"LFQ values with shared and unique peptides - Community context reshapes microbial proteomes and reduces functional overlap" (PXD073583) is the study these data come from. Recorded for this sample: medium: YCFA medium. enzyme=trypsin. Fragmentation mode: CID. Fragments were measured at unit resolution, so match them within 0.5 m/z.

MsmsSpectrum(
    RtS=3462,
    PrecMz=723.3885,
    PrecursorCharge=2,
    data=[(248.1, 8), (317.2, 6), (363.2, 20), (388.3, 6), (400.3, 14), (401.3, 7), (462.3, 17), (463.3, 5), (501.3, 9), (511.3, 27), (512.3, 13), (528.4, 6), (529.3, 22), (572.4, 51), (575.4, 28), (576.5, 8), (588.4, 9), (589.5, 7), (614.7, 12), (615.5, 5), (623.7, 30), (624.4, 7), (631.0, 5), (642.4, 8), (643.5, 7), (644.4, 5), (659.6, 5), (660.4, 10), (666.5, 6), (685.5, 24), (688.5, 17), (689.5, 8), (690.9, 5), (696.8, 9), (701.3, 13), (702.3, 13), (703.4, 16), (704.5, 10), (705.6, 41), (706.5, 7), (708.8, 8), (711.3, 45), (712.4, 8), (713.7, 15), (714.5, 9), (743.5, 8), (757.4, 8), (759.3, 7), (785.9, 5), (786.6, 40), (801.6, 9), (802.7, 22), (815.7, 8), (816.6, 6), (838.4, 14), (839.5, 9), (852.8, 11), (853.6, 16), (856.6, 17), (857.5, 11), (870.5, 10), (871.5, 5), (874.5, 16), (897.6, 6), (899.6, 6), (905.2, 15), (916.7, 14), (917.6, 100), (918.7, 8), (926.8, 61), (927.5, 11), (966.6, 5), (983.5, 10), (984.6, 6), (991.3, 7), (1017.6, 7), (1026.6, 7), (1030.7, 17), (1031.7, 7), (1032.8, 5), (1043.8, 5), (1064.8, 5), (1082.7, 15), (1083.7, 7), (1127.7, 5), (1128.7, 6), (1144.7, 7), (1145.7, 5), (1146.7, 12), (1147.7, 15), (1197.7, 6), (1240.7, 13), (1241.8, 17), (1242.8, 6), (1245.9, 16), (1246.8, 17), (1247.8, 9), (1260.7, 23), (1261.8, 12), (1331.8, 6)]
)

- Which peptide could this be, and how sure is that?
  - EATNIMTLPITGGK [99%]

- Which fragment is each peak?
  388.3 (a(4)), 501.3 (a(5)), 511.3 (b(5)-18), 529.3 (b(5)), 572.4 (y(6)), 623.7 (y(12)^2+), 642.4 (b(6)-18), 660.4 (b(6)), 685.5 (y(7)), 743.5 (b(7)-18), 786.6 (y(8)), 856.6 (b(8)-18), 874.5 (b(8)), 899.6 (y(9)-18), 917.6 (y(9)), 918.7 (y(9) 13C), 1030.7 (y(10)), 1031.7 (y(10) 13C), 1127.7 (y(11)-17), 1144.7 (y(11)), 1145.7 (y(11) 13C), 1242.8 (b(12)), 1245.9 (y(12))

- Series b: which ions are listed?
  b5, b6, b8 and b12.

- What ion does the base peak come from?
  That's y(9) at m/z 917.6, in other words the last 9 residues (MTLPITGGK), charge 1+.

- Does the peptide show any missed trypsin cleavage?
  Zero missed sites.